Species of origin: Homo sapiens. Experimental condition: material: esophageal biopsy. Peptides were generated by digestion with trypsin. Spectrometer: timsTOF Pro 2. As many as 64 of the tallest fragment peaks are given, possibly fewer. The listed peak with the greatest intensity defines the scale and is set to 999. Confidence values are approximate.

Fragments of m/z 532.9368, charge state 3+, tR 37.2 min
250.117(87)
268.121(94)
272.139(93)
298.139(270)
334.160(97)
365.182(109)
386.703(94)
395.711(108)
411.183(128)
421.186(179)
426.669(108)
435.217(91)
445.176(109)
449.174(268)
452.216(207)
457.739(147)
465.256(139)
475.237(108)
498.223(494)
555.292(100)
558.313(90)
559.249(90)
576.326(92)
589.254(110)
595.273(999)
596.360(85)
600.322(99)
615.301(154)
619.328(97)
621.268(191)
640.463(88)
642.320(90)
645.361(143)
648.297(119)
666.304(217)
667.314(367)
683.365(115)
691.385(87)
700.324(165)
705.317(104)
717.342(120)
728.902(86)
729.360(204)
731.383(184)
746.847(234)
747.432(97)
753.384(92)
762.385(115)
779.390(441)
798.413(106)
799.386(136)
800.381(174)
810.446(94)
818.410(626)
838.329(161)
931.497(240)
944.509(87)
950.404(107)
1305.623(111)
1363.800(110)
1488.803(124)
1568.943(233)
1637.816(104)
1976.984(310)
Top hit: M(+15.99)QKEITALAPSTM(+31.99)K
Est. probability: 0.40
Measured neutral mass: 1595.789 Da
Peak labels: [(298.139, "y5^2"), (365.182, "b6-H2O^2"), (411.183, "y3"), (457.739, "b8-NH3^2"), (498.223, "y4"), (595.273, "y5"), (648.297, "y6-H2O"), (666.304, "y6"), (683.365, "b6-CH4SO"), (717.342, "b13-NH3^2"), (729.360, "b6-H2O"), (762.385, "y7-NH3"), (779.390, "y7"), (800.381, "b7-H2O"), (818.410, "b7"), (931.497, "b8")]